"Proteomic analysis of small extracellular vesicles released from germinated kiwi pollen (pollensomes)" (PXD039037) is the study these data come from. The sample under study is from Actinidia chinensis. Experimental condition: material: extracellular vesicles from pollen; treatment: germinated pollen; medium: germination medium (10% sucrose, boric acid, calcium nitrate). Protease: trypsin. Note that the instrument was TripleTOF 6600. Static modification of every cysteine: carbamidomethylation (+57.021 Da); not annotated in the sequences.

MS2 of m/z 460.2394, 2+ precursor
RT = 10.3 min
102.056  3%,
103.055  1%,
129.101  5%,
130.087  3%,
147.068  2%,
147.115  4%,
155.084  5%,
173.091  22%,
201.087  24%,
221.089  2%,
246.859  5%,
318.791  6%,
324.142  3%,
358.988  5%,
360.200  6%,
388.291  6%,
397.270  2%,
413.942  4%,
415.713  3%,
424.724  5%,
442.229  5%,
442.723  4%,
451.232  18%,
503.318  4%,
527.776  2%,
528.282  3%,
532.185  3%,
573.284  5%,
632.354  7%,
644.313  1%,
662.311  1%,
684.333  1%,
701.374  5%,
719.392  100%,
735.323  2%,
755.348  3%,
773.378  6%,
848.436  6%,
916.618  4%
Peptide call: AESEDKLK
Probability: 0.99
Lower-ranked matches: nothing close
Elemental formula: C38H66N10O16 | Error: -1.7 ppm | Bond coverage: 6 of 7 | From protein: Glyceraldehyde-3-phosphate dehydrogenase (CEY00_Acc30558, A0A2R6P945) | Position in protein: 266-273 | Protein's organism: Actinidia chinensis | Measured neutral mass: 918.464 Da
Fragment ions:
  719.392 y6
  201.087 b2
  173.091 a2
  451.232 precursor-H2O(2+)
  632.354 y5
  360.200 y6(2+)
  773.378 b7
  388.291 y3
  848.436 y7
  701.374 y6-H2O
  424.724 y7(2+)
  129.101 y1-H2O
  147.115 y1
  503.318 y4
  102.056 immonium E
  130.087 y1-NH3
  532.185 b5
  755.348 b7-H2O
  415.713 y7-H2O(2+)